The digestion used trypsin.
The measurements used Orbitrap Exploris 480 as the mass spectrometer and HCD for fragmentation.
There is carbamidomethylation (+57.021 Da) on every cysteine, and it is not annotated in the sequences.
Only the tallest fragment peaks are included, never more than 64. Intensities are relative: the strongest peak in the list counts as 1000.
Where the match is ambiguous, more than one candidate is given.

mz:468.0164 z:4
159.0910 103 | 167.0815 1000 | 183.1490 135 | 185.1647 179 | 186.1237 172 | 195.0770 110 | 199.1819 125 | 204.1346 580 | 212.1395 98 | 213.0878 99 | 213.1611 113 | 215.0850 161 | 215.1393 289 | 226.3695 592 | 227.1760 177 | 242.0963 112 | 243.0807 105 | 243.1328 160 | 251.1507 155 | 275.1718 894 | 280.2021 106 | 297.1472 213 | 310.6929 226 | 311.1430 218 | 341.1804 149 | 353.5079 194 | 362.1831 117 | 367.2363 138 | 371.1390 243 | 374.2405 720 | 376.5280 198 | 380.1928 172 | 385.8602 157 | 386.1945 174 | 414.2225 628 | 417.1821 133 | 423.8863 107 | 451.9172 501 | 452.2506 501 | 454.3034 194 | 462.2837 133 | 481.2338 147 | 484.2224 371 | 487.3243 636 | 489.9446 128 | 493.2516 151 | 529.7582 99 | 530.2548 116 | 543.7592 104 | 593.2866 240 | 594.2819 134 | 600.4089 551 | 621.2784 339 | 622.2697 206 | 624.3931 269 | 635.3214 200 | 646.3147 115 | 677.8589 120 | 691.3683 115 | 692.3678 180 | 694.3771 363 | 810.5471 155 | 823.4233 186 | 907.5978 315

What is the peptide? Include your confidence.
1. [Gln->pyro-Glu]-QMELHPDKPPILLVAGK | 90%

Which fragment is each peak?
186.1237,y2-H2O
204.1346,y2
215.0850,a2
243.0807,b2
275.1718,y3
341.1804,int PDK
362.1831,int ELH-H2O
374.2405,y4
380.1928,int ELH
423.8863,b11+++
454.3034,y9++
462.2837,y13+++
487.3243,y5
530.2548,b9++
600.4089,y6
622.2697,b5
624.3931,y12++
635.3214,b11++
810.5471,y8
907.5978,y9